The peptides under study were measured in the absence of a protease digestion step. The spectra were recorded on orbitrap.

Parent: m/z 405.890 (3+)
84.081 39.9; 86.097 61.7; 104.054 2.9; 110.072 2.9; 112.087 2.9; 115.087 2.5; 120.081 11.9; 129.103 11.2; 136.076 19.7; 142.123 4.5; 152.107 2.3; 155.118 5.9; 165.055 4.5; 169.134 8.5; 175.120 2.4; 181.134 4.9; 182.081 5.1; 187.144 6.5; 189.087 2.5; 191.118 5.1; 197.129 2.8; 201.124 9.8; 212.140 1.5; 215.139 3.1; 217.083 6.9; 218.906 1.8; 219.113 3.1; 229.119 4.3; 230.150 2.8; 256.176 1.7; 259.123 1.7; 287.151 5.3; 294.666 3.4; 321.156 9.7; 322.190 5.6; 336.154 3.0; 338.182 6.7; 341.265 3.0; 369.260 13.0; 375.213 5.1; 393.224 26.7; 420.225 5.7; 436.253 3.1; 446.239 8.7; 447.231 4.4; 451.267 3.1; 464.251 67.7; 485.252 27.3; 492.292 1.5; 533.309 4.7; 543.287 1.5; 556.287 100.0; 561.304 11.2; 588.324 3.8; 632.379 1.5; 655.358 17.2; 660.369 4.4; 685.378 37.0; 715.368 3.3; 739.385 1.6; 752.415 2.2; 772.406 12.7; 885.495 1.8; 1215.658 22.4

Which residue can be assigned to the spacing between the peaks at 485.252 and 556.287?
The gap comes to 71.035. The residue that fits is alanine (A), residue mass 71.037.

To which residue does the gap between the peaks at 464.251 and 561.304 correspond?
Difference 97.053, in line with proline (P) (residue mass 97.053).

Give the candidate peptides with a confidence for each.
{"KTYAPVAFRY": "99%"}

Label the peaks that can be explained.
84.08 [K-NH3 immonium], 112.09 [R-NH3 immonium], 120.08 [F immonium], 136.08 [Y immonium], 169.13 [int PV-CO], 182.08 [y1], 191.12 [int AF-CO], 197.13 [int PV], 212.14 [b2-H2O], 219.11 [int AF], 230.15 [b2], 321.16 [y2-NH3], 336.15 [int TYA], 338.18 [y2], 375.21 [int AFR], 436.25 [a4], 446.24 [b4-H2O], 464.25 [b4], 485.25 [y3], 533.31 [a5], 556.29 [y4], 561.30 [b5], 632.38 [a6], 655.36 [y5], 660.37 [b6], 752.42 [y6], 1215.66 [p]

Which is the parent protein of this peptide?
Phosphatidylinositol 4-phosphate 5-kinase type-1 alpha (PIP5K1A, Q99755), residues 140 to 149; it is shared, with other genes numbering 2.

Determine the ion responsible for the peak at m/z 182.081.
It is y1 at m/z 182.081: the last residue (Y), charge 1+.

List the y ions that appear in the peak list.
y1, y2, y3, y4, y5 and y6.

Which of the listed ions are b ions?
b2, b4, b5 and b6.